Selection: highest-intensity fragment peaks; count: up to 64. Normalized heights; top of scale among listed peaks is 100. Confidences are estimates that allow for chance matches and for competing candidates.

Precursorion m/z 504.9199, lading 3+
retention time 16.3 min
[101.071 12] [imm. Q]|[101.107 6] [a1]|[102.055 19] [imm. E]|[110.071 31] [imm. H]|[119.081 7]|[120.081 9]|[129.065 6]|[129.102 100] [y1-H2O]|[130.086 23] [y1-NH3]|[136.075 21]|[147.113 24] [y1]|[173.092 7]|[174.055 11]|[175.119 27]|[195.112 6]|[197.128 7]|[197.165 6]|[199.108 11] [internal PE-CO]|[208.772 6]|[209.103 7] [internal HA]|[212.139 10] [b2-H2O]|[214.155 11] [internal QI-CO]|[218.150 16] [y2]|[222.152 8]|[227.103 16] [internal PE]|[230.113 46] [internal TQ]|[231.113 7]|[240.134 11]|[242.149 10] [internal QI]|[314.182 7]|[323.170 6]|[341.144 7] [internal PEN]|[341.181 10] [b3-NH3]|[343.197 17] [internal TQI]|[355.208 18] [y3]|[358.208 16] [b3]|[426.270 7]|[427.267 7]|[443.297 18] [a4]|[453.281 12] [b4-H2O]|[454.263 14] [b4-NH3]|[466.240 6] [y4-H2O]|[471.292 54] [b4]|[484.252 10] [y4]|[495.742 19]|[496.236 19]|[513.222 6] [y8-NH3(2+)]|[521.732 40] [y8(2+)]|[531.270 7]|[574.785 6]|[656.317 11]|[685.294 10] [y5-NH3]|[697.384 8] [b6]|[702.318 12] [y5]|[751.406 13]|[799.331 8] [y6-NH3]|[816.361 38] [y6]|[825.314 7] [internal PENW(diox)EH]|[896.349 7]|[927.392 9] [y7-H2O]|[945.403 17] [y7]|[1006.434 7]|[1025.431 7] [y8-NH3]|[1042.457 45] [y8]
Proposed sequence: KTQIPENW(diox)EHAK (90%)
Molecular formula: C66H101N19O22
Precursor error: +0.7 ppm
Share of listed intensity explained: 74%
Cleavages seen: 9 of 11
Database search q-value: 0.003
From protein: Dystrophin (DMD, P11532)
Location: 2129-2140
Observed mass: 1511.738 Da
Stretches of unproven order: K1-Q3

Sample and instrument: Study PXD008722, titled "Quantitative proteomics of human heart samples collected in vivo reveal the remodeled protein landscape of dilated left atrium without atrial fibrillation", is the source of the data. Taxon: Homo sapiens. Sample details: material: right atrium biopsy; clinical group: mitral valve regurgitation; fraction: 12. Digest: trypsin. These are HCD spectra acquired on Q Exactive.